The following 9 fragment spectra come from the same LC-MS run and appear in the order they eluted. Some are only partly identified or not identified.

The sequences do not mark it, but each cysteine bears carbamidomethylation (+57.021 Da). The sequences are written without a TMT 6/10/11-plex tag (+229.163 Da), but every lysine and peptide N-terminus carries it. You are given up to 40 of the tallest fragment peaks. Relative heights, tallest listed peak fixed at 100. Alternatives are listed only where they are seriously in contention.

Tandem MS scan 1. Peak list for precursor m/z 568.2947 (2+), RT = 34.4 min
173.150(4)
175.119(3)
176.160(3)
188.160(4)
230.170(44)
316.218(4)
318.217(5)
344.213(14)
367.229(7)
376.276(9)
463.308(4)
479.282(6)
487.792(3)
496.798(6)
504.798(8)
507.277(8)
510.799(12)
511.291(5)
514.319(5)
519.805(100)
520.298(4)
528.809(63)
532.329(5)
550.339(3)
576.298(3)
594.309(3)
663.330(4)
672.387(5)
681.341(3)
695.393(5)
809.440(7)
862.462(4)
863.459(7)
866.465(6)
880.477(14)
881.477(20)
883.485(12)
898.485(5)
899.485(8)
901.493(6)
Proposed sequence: HIS[+79.9663]LNSR
Conf.: 0.65
Runners-up: HISLNS[+79.9663]R (0.20)
Positional isomers that this scan does not fully resolve.
Labelled peaks for the leading candidate:
- y1, 175.119
- whole tag, 230.170
- b1, 367.229

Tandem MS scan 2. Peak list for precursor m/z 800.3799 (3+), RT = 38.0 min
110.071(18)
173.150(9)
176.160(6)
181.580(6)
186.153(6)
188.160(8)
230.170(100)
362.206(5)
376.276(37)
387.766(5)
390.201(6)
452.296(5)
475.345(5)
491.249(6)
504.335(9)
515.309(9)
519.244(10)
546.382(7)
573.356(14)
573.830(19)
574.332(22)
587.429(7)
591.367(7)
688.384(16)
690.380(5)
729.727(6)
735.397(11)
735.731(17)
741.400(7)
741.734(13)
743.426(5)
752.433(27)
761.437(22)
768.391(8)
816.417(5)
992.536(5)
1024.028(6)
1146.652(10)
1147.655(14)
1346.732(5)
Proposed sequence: KNTQTDY[+79.9663]SHDS[+79.9663]QK
Conf.: 0.65
Runners-up: KNTQTDYS[+79.9663]HDS[+79.9663]QK (0.25); KNTQTDY[+79.9663]S[+79.9663]HDSQK (0.05)
Positional isomers that this scan does not fully resolve.
Labelled peaks for the leading candidate:
- imm(H), 110.071
- whole tag, 230.170
- y1, 376.276
- y2, 504.335
- y3-H3PO4, 573.356
- b6++, 573.830
- b6++ iso1, 574.332
- b1, 587.429
- y4-H3PO4, 688.384
- b6, 1146.652
- b6 iso1, 1147.655

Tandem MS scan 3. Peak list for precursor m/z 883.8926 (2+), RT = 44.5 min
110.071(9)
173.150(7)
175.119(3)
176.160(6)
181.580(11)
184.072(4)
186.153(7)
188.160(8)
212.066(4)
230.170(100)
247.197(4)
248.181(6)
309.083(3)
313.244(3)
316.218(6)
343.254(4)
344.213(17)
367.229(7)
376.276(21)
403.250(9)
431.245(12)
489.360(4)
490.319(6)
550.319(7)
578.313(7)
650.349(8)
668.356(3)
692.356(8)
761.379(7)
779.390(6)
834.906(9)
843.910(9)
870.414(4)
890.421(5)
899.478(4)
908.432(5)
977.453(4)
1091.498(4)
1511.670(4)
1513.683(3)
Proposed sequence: NSFNS[+79.9663]EECNK
Conf.: 0.99
Monoisotopic mass: 1765.7748 Da | Explained intensity: 68% | Bonds covered: 9 of 9
Labelled peaks:
- whole tag, 230.170
- a1, 316.218
- b1, 344.213
- y1, 376.276
- a2, 403.250
- b2, 431.245
- y2, 490.319
- a3, 550.319
- b3, 578.313
- y3, 650.349
- b4, 692.356
- b5-H3PO4, 761.379
- y4, 779.390
- prec-H3PO4++, 834.906
- b6-H3PO4, 890.421
- y5, 908.432
- y6-H3PO4, 977.453
- y7-H3PO4, 1091.498

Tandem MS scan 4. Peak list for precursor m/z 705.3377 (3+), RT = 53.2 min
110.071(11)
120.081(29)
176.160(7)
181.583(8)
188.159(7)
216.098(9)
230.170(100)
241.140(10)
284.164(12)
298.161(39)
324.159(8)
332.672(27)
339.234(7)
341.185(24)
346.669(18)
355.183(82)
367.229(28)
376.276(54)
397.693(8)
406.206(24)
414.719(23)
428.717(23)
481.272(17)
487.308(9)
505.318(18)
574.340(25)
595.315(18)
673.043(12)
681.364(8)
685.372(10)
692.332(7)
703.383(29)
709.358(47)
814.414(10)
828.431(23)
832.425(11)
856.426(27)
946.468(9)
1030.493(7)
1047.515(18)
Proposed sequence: HNNNFITNEES[+79.9663]EK
Conf.: 0.99
Monoisotopic mass: 2112.9883 Da | Explained intensity: 78% | Bonds covered: 7 of 12
Labelled peaks:
- imm(H), 110.071
- imm(F), 120.081
- internal-TN, 216.098
- whole tag, 230.170
- b2++, 241.140
- b3++, 298.161
- a1, 339.234
- b4-NH3++, 346.669
- b4++, 355.183
- b1, 367.229
- y1, 376.276
- b5++, 428.717
- b2, 481.272
- y2-H2O, 487.308
- y2, 505.318
- y3-H3PO4, 574.340
- b3, 595.315
- a4, 681.364
- b4-NH3, 692.332
- y4-H3PO4, 703.383
- b4, 709.358
- a5, 828.431
- y5-H3PO4, 832.425
- b5, 856.426
- y6-H3PO4, 946.468
- y7-H3PO4, 1047.515

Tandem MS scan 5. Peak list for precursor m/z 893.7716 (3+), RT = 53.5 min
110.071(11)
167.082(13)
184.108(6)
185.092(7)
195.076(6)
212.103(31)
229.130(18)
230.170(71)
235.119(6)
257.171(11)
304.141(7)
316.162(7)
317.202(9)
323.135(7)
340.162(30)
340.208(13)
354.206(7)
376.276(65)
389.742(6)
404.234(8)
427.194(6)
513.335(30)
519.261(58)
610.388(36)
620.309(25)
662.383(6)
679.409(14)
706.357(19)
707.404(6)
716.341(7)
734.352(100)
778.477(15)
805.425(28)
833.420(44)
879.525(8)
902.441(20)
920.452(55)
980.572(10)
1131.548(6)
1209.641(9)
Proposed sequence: SSDTNVSPNQINDTTVS[+79.9663]PHK
Conf.: 0.99
Monoisotopic mass: 2678.2954 Da | Explained intensity: 92% | Bonds covered: 11 of 19
Labelled peaks:
- imm(H), 110.071
- internal-SP-H2O, 167.082
- internal-PN-CO, 184.108
- internal-SP, 185.092
- internal-PN, 212.103
- whole tag, 230.170
- internal-PH, 235.119
- y2++, 257.171
- b1, 317.202
- internal-PNQ, 340.162
- y4-H3PO4++, 340.208
- y1, 376.276
- y5-H3PO4++, 389.742
- b2, 404.234
- internal-SPNQ, 427.194
- y2, 513.335
- b3, 519.261
- y3, 610.388
- b4, 620.309
- y4-H3PO4, 679.409
- a5, 706.357
- b5-H2O, 716.341
- b5, 734.352
- y5-H3PO4, 778.477
- a6, 805.425
- b6, 833.420
- y6-H3PO4, 879.525
- b7-H2O, 902.441
- b7, 920.452
- y7-H3PO4, 980.572
- b9, 1131.548
- y9-H3PO4, 1209.641

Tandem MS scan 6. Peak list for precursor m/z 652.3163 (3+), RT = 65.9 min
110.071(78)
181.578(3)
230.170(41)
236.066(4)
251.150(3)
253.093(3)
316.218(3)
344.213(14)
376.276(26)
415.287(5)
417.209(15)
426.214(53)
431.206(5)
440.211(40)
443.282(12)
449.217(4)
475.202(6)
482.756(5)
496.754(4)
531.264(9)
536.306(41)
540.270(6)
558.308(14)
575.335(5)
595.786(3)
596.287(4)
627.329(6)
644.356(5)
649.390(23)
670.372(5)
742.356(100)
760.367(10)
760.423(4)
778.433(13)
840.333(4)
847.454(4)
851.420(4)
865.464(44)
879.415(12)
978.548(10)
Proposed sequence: NVDS[+79.9663]DHLSELCK
Conf.: 0.99
Monoisotopic mass: 1953.9273 Da | Explained intensity: 79% | Bonds covered: 10 of 11
Labelled peaks:
- imm(H), 110.071
- whole tag, 230.170
- internal-HL, 251.150
- internal-DH, 253.093
- a1, 316.218
- b1, 344.213
- y1, 376.276
- a2, 415.287
- b6-H3PO4++, 440.211
- b2, 443.282
- b7-H3PO4++, 496.754
- y2, 536.306
- b8-H3PO4++, 540.270
- b3, 558.308
- b4-H3PO4, 627.329
- y3, 649.390
- b5-H3PO4, 742.356
- y4-H2O, 760.423
- y4, 778.433
- b5, 840.333
- y5-H2O, 847.454
- y5, 865.464
- b6-H3PO4, 879.415
- y6, 978.548

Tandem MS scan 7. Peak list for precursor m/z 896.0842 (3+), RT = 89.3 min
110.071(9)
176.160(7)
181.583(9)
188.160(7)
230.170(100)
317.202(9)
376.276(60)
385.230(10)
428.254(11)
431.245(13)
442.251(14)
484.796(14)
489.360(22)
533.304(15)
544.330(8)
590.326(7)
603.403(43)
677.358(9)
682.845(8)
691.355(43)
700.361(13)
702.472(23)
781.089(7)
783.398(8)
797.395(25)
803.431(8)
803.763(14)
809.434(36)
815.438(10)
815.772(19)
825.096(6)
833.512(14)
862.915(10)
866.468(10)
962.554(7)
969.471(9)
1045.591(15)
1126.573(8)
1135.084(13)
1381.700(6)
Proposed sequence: SNIS[+79.9663]RNISNS[+79.9663]DM[+15.9949]EMVNLK
Conf.: 0.55
Runners-up: SNIS[+79.9663]RNIS[+79.9663]NSDM[+15.9949]EMVNLK (0.45)
Positional isomers that this scan does not fully resolve.
Labelled peaks for the leading candidate:
- whole tag, 230.170
- b1, 317.202
- y1, 376.276
- b5-H3PO4++, 385.230
- b2, 431.245
- b6-H3PO4++, 442.251
- y2, 489.360
- b3, 544.330
- y3, 603.403
- y4, 702.472
- y5, 833.512
- y6, 962.554
- y7-CH4SO, 1045.591

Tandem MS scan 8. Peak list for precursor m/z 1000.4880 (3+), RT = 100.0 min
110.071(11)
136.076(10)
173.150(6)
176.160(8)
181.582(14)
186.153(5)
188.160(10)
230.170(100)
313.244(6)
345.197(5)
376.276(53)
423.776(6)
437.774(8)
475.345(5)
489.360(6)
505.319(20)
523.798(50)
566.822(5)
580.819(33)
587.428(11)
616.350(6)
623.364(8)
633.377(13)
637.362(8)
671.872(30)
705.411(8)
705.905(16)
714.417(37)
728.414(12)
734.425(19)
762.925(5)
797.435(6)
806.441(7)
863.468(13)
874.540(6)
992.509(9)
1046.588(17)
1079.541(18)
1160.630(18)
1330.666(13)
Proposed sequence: KASEGDNIS[+79.9663]LSS[+79.9663]LSEETQEK
Conf.: 0.55
Runners-up: KASEGDNIS[+79.9663]LS[+79.9663]SLSEETQEK (0.45)
Positional isomers that this scan does not fully resolve.
Labelled peaks for the leading candidate:
- whole tag, 230.170
- y1, 376.276
- b4++, 437.774
- y2, 505.319
- b6++, 523.798
- b7++, 580.819
- b1, 587.428
- y3-NH3, 616.350
- y3, 633.377
- b8++, 637.362
- b9-H3PO4++, 671.872
- b10-H3PO4++, 728.414
- y4, 734.425
- y5, 863.468
- b4, 874.540
- y6, 992.509
- b6, 1046.588
- y7, 1079.541
- b7, 1160.630

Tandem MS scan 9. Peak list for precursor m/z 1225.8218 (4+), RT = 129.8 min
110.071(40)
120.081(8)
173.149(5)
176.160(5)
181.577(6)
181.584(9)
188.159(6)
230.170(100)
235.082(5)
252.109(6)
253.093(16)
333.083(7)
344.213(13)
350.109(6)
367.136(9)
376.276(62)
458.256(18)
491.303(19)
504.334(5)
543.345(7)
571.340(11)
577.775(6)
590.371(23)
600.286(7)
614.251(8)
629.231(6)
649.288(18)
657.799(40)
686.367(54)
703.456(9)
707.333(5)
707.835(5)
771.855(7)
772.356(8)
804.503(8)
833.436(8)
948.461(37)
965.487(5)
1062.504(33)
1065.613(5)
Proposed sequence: NNLDFDNHDVEQTTQELS[+79.9663]DVKES[+79.9663]SQIDDFNTIVDK
Conf.: 0.15
Runners-up: NNLDFDNHDVEQTTQELS[+79.9663]DVKESS[+79.9663]QIDDFNTIVDK (0.15); NNLDFDNHDVEQTTQELSDVKES[+79.9663]S[+79.9663]QIDDFNTIVDK (0.10); NNLDFDNHDVEQT[+79.9663]TQELS[+79.9663]DVKESSQIDDFNTIVDK (0.10)
Positional isomers that this scan does not fully resolve.
Labelled peaks for the leading candidate:
- imm(H), 110.071
- imm(F), 120.081
- whole tag, 230.170
- internal-NH, 252.109
- internal-HD, 253.093
- b1, 344.213
- internal-DNH, 367.136
- y1, 376.276
- b2, 458.256
- y2, 491.303
- a3, 543.345
- b3, 571.340
- y3, 590.371
- b8++, 600.286
- b9-NH3++, 649.288
- b9++, 657.799
- b4, 686.367
- y4, 703.456
- b10++, 707.333
- b10++ iso1, 707.835
- b11++, 771.855
- b11++ iso1, 772.356
- y5, 804.503
- b5, 833.436
- b6, 948.461
- b7, 1062.504
- y7, 1065.613

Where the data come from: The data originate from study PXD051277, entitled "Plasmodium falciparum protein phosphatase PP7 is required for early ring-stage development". organism=Plasmodium falciparum 3D7. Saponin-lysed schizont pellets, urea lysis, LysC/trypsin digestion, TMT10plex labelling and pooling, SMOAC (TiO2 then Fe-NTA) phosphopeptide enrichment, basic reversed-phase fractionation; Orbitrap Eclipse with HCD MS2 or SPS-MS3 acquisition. Sample conditions: strain: 3D7 DiCre PP7-HA:loxP; material: schizonts (saponin-lysed parasite pellet); medium: RPMI 1640 with Albumax II in human erythrocytes; extract: SMOAC phosphopeptide enrichment, basic reversed-phase fractionation; tmt channels: vehicle (DMSO) vs rapamycin-induced PP7 disruption, 5 each; fraction: fraction 4. The digestion used trypsin. Tandem mass spectra were obtained on Orbitrap Eclipse by means of HCD fragmentation.